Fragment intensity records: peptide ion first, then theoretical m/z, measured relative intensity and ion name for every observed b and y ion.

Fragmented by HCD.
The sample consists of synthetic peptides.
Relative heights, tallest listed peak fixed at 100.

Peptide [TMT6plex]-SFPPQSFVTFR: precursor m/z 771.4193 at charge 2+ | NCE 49
175.119; 46 <y1>
317.202; 100 <b1>
322.187; 11 <y2>
423.235; 8 <y3>
464.271; 91 <b2>
522.303; 6 <y4>
561.323; 5 <b3>
669.372; 4 <y5>
756.404; 6 <y6>
786.435; 4 <b5>
873.467; 3 <b6>
884.462; 3 <y7>
981.515; 6 <y8>
1078.568; 4 <y9>

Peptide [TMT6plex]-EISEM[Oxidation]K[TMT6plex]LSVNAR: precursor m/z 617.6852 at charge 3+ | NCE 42
175.119; 94 <y1>
230.137; 3 <y4++>
246.156; 16 <y2>
359.213; 100 <b1>
459.267; 16 <y4>
472.297; 39 <b2>
508.824; 26 <y7++>
546.299; 26 <y5>
559.329; 29 <b3>
582.342; 6 <y8++>
659.383; 23 <y6>
688.371; 26 <b4>
696.894; 3 <b8++>

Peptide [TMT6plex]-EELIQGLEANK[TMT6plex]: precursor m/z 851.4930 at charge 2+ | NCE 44
359.213; 40 <b1>
376.276; 25 <y1>
488.255; 100 <b2>
490.319; 16 <y2>
561.356; 19 <y3>
601.339; 65 <b3>
672.390; 2 <y10++>
690.398; 8 <y4>
714.424; 24 <b4>
803.482; 4 <y5>
842.482; 13 <b5>
860.504; 11 <y6>
899.504; 12 <b6>
988.562; 5 <y7>
1012.588; 4 <b7>
1101.646; 3 <y8>
1141.630; 4 <b8>
1212.667; 1 <b9>
1214.731; 1 <y9>

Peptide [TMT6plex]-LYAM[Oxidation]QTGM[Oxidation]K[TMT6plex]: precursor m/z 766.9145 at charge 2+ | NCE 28
343.254; 100 <b1>
376.276; 32 <y1>
506.318; 63 <b2>
523.311; 5 <y2>
577.355; 41 <b3>
580.333; 29 <y3>
595.791; 7 <y8++>
681.380; 23 <y4>
724.390; 20 <b4>
852.449; 11 <b5>
953.496; 10 <b6>
956.474; 9 <y6>
1027.511; 16 <y7>
1190.575; 17 <y8>

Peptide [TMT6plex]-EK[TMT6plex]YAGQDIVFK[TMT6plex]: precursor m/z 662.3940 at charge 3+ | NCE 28
358.739; 4 <b2++>
359.213; 4 <b1>
376.276; 17 <y1>
440.271; 7 <b3++>
475.789; 10 <b4++>
504.300; 7 <b5++>
523.344; 34 <y2>
568.329; 11 <b6++>
622.413; 25 <y3>
625.843; 100 <b7++>
682.385; 24 <b8++>
716.471; 1 <b2>
731.919; 14 <b9++>
735.497; 17 <y4>
805.453; 3 <b10++>
813.985; 4 <y10++>
850.524; 8 <y5>
879.534; 4 <b3>
950.571; 2 <b4>
978.582; 2 <y6>
1007.593; 2 <b5>
1035.604; 6 <y7>
1106.641; 3 <y8>
1135.651; 1 <b6>
1250.678; 6 <b7>
1269.704; 2 <y9>
1363.762; 3 <b8>
1462.831; 2 <b9>

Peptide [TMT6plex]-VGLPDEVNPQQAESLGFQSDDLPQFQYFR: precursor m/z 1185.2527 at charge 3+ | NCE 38
175.119; 24 <y1>
322.187; 16 <y2>
329.239; 18 <b1>
386.260; 21 <b2>
485.251; 20 <y3>
499.344; 68 <b3>
613.309; 13 <y4>
711.424; 37 <b5>
760.378; 15 <y5>
840.466; 46 <b6>
888.436; 5 <y6>
939.535; 37 <b7>
985.489; 75 <y7>
1053.578; 100 <b8>
1098.573; 28 <y8>
1213.600; 8 <y9>
1278.689; 7 <b10>
1328.627; 5 <y10>
1415.659; 7 <y11>
1747.807; 4 <y14>

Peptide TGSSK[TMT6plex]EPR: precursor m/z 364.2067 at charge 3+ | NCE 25
159.076; 17 <b2>
175.119; 7 <y1>
246.108; 2 <b3>
272.172; 45 <y2>
379.740; 8 <y4++>
401.214; 6 <y3>
423.256; 20 <y5++>
466.772; 75 <y6++>
495.283; 100 <y7++>
690.398; 2 <b5>